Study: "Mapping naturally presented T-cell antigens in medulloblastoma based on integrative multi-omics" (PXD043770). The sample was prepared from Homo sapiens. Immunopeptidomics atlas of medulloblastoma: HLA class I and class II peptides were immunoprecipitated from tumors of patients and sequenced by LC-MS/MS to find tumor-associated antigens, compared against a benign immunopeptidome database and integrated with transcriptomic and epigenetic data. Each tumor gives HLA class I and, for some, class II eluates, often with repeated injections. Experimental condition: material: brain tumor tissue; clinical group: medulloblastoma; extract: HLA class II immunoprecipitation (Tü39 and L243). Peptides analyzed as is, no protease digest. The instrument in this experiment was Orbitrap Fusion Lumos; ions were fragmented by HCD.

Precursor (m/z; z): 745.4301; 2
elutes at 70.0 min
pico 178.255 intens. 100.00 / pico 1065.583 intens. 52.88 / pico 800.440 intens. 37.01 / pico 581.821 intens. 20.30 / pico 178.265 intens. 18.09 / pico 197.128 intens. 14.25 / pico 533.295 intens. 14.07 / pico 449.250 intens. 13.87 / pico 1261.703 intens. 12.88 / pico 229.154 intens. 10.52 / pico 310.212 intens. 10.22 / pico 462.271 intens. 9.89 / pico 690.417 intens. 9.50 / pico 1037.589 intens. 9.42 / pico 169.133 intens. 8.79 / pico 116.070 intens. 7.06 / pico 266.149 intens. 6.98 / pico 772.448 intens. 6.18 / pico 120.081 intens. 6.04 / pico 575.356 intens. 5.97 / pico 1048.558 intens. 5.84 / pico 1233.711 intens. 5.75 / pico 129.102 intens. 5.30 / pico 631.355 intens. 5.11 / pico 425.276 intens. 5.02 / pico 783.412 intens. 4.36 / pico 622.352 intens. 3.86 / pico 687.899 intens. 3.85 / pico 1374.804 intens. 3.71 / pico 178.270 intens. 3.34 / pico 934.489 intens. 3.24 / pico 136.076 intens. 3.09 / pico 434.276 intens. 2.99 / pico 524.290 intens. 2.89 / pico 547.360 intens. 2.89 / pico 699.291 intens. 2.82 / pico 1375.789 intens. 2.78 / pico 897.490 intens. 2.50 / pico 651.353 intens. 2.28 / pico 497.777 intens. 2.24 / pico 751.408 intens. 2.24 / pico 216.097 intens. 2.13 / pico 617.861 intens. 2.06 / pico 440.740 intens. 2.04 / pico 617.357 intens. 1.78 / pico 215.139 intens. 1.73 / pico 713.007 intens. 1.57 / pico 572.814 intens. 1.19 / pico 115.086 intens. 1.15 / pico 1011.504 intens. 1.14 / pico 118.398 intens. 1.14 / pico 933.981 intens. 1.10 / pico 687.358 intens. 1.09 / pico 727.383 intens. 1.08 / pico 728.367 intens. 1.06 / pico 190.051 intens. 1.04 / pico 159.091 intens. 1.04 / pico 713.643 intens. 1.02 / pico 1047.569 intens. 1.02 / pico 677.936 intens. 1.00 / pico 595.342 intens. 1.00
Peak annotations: 116.070 y1; 229.154 y2; 425.276 y4; 690.417 y7; 216.097 b2; 687.358 b6; 800.440 b7; 897.490 b8; 449.250 b8++; 497.777 b9++; 1065.583 b10; 533.295 b10++; 581.821 b11++; 1261.703 b12; 631.355 b12++; 687.899 b13++; 310.212 y3-H2O; 783.412 b7-NH3; 440.740 b8-NH3++; 1047.569 b10-H2O; 1048.558 b10-NH3; 524.290 b10-H2O++; 572.814 b11-H2O++; 622.352 b12-H2O++; 772.448 a7; 1037.589 a10; 1233.711 a12; 169.133 internal-PV-CO; 197.128 internal-PV; 266.149 internal-PPA; 462.271 internal-PPAPV; 575.356 internal-PPAPVL; 120.081 F immonium
Peptide: QSPRAFIPPAPVLP - 0.99
Mods: none
Chemical formula: C71H112N18O17
Monoisotopic mass: 1488.8453 Da
Mass error: +0.2 ppm
Matched intensity: 64%
Cleavages seen: 9 of 13
Protein match: Spondin-2 (SPON2, Q9BUD6)
Precursor neutral mass: 1488.846 Da
Stretches of unproven order: Q1-S2, P3-F6